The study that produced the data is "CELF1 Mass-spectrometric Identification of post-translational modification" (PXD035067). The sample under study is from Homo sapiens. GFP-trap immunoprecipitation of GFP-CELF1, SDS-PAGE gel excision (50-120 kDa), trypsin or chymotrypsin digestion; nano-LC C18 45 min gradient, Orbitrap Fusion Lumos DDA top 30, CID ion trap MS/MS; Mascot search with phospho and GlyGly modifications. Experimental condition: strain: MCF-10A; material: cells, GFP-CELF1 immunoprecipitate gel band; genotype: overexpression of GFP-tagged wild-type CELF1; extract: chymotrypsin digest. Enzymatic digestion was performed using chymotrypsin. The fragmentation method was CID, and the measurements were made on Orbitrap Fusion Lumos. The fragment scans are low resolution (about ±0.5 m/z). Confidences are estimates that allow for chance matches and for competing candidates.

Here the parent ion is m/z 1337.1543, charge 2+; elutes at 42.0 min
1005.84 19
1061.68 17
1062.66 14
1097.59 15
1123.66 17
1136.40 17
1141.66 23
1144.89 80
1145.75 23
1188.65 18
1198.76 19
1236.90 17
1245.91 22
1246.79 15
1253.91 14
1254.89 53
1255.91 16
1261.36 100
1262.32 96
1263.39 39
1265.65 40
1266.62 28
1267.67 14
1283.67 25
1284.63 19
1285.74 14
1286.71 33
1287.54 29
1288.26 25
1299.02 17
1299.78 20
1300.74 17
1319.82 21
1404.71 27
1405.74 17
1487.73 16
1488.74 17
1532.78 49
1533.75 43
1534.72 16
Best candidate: NQN[+0.9840]LLTQQSIGAAGSQKEGPEGANLF
Assignment confidence: 0.20
Runners-up: N[+0.9840]QNLLTQQSIGAAGSQKEGPEGANLF (confidence 0.05); NQNLLTQ[+0.9840]QSIGAAGSQKEGPEGANLF (confidence 0.05); NQNLLTQQ[+0.9840]SIGAAGSQKEGPEGANLF (confidence 0.05)
Positional isomers that this scan does not fully resolve.
Marked peaks for the leading candidate: b25++ (1254.89) | y16 (1532.78) | y16 13C (1533.75) | y14 (1404.71) | b10 (1141.66) | b11 (1198.76) | y10 (1061.68) | b10-H2O (1123.66) | y14 13C (1405.74) | y10 13C (1062.66)